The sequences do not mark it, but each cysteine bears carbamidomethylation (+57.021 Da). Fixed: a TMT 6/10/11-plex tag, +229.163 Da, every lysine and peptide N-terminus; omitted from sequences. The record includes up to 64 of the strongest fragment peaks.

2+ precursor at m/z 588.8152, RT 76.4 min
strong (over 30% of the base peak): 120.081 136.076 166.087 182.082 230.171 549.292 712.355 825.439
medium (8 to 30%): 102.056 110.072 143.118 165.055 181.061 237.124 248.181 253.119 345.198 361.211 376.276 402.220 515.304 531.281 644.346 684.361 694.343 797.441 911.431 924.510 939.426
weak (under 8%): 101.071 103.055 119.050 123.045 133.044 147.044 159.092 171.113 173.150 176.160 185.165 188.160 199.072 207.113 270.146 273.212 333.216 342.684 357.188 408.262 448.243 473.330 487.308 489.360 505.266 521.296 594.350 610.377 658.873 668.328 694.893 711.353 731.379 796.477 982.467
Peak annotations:
immonium Y	136.076
internal VA-CO	143.118
internal VA	171.113
y1	182.082
whole tag	230.171
y2	253.119
a1	333.216
b1	361.211
b2	448.243
a3	521.296
b3-H2O	531.281
b3	549.292
a4	684.361
b4-H2O	694.343
b4	712.355
a5	797.441
b5	825.439
b6	924.510
Candidates, best first:
1. MSTYLVAY (confident, 99%)
Modifications: only the fixed ones
Chemical formula: C52[13C]4H86N9[15N]O15S
Precursor mass error: +5.0 ppm
Explained intensity: 57%
Bonds covered: 7 of 7
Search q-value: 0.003
Organism: Oreochromis niloticus
Observed mass: 1175.616 Da
Peptide ends: one end was not made by the enzyme
Order not fixed by the main ion series: none

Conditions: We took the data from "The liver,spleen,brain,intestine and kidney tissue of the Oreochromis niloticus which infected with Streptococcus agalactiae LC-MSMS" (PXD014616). Taxon: Oreochromis niloticus niloticus. The sample was digested using trypsin. The measurements used Q Exactive as the mass spectrometer and HCD for fragmentation.